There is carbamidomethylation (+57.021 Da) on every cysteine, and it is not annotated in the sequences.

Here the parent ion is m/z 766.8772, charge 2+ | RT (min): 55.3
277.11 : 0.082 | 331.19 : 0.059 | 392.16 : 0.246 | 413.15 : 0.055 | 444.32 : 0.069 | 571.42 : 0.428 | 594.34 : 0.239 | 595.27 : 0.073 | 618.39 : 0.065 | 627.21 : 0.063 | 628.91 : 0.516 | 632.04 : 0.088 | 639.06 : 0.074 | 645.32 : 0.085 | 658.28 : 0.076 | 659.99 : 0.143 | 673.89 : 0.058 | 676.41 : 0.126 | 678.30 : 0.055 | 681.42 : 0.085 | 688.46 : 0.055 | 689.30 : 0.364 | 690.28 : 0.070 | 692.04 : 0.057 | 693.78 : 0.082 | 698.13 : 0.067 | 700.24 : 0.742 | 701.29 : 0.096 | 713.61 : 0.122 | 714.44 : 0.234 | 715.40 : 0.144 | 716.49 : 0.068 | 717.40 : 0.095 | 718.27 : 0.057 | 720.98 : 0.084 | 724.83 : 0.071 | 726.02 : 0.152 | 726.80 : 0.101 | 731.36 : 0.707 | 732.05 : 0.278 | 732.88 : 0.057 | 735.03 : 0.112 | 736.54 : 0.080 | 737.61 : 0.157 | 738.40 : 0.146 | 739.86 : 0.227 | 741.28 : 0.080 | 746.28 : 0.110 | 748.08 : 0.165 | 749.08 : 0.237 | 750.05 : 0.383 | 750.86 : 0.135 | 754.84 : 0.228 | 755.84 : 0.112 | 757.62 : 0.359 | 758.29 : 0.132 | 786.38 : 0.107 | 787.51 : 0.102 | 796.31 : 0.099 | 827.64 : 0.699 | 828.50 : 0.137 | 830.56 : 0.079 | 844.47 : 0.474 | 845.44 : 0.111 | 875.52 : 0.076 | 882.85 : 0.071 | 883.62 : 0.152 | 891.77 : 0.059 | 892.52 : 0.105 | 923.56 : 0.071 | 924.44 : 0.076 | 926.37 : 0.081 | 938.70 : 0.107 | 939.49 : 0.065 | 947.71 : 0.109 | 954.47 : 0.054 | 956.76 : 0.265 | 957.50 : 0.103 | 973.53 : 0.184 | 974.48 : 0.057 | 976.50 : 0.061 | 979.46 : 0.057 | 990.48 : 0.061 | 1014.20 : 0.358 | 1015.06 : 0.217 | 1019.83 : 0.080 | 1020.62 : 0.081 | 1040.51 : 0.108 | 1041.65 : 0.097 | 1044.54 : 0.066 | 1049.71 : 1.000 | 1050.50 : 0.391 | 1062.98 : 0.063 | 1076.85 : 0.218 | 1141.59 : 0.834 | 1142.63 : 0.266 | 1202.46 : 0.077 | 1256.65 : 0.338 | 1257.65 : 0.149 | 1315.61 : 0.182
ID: FEDPAEGEDVLIAK 99%
Backbone bonds with an ion: 11 of 13 | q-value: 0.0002 | Observed mass: 1531.740 Da | Order taken from the database: F1-E2, A13-K14
Identified fragments: 277.11 b2 | 331.19 y3 | 392.16 b3 | 444.32 y4 | 571.42 y11++ | 628.91 y12++ | 658.28 y6 | 689.30 b6 | 690.28 b6 isotope | 746.28 b7 | 757.62 prec-H2O++ | 787.51 y7 | 844.47 y8 | 845.44 y8 isotope | 973.53 y9 | 974.48 y9 isotope | 990.48 b9 | 1044.54 y10 | 1141.59 y11 | 1142.63 y11 isotope | 1202.46 b11 | 1256.65 y12 | 1257.65 y12 isotope | 1315.61 b12

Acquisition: The digestion used trypsin. The experiment used CID for fragmentation. The fragment scans are low resolution (about ±0.5 m/z).